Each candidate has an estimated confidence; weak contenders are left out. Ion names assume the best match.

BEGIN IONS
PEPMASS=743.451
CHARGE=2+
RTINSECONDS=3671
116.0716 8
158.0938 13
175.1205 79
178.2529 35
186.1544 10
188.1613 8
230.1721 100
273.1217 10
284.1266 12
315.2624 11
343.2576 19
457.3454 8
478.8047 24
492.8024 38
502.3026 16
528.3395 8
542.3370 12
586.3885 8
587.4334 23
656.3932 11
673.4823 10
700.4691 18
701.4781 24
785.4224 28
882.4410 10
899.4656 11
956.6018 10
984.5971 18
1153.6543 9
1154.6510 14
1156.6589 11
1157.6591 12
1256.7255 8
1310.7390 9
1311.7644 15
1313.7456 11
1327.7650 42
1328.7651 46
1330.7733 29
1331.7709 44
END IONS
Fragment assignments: 158.0938 -> y1-NH3; 175.1205 -> y1; 230.1721 -> cleaved tag; 273.1217 -> y2-NH3; 284.1266 -> int. PGE; 492.8024 -> b5++; 502.3026 -> y4; 542.3370 -> b6++; 587.4334 -> b1; 656.3932 -> b8++; 673.4823 -> a2; 701.4781 -> b2; 785.4224 -> y7; 882.4410 -> y8-NH3; 899.4656 -> y8; 956.6018 -> a5; 984.5971 -> b5
Best hit: [TMT6plex]-K[TMT6plex]NPGEVLDR
How sure: confident
Modified residues: a TMT 6/10/11-plex tag on the N-terminus and a TMT 6/10/11-plex tag on K1
Calculated mass: 1484.8717 Da
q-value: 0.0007
From protein: Fimbrial assembly family protein (Dhaf_3548, B8FQA5)
Residues: 101-109
Organism: Desulfitobacterium hafniense
Measured neutral mass: 1484.887 Da
Residues whose order the peaks leave open: P3-E5, L7-D8

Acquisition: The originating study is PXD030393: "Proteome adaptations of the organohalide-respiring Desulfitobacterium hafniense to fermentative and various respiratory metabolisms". The sample under study is from Desulfitobacterium hafniense DCB-2. Proteolysis: trypsin. These are HCD spectra acquired on Orbitrap Fusion Lumos.